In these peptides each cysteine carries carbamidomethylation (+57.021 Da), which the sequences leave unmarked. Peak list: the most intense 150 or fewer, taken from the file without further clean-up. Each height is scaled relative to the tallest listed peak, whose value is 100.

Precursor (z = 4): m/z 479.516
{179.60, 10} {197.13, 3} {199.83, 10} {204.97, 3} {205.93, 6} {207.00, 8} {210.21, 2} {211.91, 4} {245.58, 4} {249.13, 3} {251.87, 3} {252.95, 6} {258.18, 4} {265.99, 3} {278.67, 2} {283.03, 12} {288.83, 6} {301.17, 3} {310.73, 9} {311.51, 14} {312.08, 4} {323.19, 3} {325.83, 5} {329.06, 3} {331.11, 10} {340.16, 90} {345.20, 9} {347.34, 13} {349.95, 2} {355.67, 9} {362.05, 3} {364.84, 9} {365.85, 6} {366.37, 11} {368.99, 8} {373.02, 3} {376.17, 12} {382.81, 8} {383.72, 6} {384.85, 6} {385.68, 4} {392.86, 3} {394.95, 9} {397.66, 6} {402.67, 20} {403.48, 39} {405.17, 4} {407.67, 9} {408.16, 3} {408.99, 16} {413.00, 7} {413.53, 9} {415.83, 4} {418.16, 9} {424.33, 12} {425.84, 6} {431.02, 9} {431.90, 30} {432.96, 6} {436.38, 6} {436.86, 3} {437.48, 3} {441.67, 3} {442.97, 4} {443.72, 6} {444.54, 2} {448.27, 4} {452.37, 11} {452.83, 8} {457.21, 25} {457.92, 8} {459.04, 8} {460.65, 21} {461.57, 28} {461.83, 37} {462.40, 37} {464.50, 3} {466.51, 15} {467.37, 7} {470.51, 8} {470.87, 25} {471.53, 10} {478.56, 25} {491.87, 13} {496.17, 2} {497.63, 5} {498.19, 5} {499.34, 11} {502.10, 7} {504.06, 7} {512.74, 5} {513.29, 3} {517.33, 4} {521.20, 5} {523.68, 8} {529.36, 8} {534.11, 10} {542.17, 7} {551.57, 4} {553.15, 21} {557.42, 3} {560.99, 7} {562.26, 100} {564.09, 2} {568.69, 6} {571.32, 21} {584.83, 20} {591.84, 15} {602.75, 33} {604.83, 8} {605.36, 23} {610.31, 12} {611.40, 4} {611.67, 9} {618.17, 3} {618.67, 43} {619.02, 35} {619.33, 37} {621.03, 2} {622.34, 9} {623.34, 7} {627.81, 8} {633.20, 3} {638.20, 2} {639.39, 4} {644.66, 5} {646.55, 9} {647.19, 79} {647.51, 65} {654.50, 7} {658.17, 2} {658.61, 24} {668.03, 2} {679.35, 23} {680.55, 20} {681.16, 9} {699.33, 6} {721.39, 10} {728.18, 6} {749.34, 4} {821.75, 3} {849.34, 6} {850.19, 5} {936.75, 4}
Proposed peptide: VISHRVETGSGIGFGATVK
Confidence in the match: highly likely
Mods: none | Molecular formula: C84H139N25O26 | Calculated mass: 1914.0323 Da | Intensity explained: 26% | Bonds covered: 7 of 18 | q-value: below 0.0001 | Taxon: Escherichia coli | Observed mass: 1914.035 Da | Order not shown by the fragments: V1-T8, G9-S10, F14-G15, T17-K19
Peaks accounted for:
340.16: y7^2
347.34: y3
418.16: y4
461.83: b8^2
534.11: b10^2
562.26: b11^2
605.36: y6-17
618.67: b12^2
622.34: y6
647.19: b13^2
679.35: y7

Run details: The sample was obtained from Escherichia coli. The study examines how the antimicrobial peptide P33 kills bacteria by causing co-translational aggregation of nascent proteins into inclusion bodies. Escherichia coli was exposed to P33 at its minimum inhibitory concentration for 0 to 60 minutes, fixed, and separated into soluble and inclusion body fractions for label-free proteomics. Conditions of this sample: material: cells. For digestion, trypsin was used. The spectra were recorded on LTQ Orbitrap Elite. The fragment scans are low resolution (about ±0.5 m/z).